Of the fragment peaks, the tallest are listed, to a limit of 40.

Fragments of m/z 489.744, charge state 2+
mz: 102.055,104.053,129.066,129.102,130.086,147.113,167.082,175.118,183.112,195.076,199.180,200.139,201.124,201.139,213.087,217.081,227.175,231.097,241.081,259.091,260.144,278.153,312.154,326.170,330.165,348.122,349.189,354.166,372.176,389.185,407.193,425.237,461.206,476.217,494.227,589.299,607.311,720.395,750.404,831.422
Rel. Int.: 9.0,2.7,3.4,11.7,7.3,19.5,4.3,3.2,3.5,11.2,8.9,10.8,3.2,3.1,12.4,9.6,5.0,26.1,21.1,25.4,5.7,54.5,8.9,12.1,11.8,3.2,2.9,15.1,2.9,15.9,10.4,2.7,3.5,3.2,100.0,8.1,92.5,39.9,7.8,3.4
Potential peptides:
#1 EEILSEMK | 99%
Molecular formula: C41H71N9O16S
Share of listed intensity explained: 88%
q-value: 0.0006
Neutral mass: 977.473 Da
Order not shown by the fragments: none
Assignments: [(102.055, "a1"), (104.053, "imm. M"), (129.102, "y1-18"), (130.086, "y1-17"), (147.113, "y1"), (183.112, "int(LS-18)"), (199.180, "int(IL-28)"), (201.124, "int(LS)"), (217.081, "int(SE)"), (227.175, "int(IL)"), (231.097, "a2"), (241.081, "b2-18"), (259.091, "b2"), (260.144, "y2-18"), (278.153, "y2"), (312.154, "int(LSE-18)"), (330.165, "int(LSE)"), (348.122, "int(SEM)"), (354.166, "b3-18"), (372.176, "b3"), (389.185, "y3-18"), (407.193, "y3"), (461.206, "int(LSEM)"), (476.217, "y4-18"), (494.227, "y4"), (589.299, "y5-18"), (607.311, "y5"), (720.395, "y6"), (831.422, "y7-18")]

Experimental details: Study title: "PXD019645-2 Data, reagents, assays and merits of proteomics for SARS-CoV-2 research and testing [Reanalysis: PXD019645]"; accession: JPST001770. The digest was prepared with trypsin. Analysis was carried out on Orbitrap Fusion Lumos.